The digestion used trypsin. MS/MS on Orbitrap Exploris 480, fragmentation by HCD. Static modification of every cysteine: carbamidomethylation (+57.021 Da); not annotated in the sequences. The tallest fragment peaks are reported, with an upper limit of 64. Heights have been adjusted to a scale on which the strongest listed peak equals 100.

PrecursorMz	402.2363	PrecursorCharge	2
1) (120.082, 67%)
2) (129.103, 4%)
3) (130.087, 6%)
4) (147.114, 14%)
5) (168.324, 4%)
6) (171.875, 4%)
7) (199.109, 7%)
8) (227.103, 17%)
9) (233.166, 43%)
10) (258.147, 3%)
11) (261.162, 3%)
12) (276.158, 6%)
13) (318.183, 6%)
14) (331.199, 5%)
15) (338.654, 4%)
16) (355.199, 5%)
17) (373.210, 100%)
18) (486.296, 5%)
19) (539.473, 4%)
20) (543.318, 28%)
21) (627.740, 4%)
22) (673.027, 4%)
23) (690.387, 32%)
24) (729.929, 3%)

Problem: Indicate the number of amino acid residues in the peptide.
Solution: Length: 7 residues.

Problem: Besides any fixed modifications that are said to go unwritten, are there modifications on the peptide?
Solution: Nope.

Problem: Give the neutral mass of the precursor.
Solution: 802.458 Da [(m/z − 1.00728) × 2].

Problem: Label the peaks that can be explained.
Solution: y1 +K (147.11), y2 +E (276.16), y3 +P (373.21), y4 +L (486.30), y5 +G (543.32), y6 +F (690.39), b2 +LF (261.16), b3 +G (318.18), y1-H2O (129.10), y1-NH3 (130.09), y2-H2O (258.15), y3-H2O (355.20), a2 (233.17), internal PE-CO (199.11), internal PE (227.10), immonium F (120.08)

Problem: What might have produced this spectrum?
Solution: LFGLPEK
Chance of being right: 0.99

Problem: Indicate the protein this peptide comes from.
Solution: 28S ribosomal protein S35, mitochondrial (LOC113508990, A0A7E5X5V2), residues 334 to 340.

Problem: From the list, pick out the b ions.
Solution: b2 and b3.

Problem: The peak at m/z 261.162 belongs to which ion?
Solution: Peak m/z 261.162 -> b2: the first 2 residues (LF), charge 1+.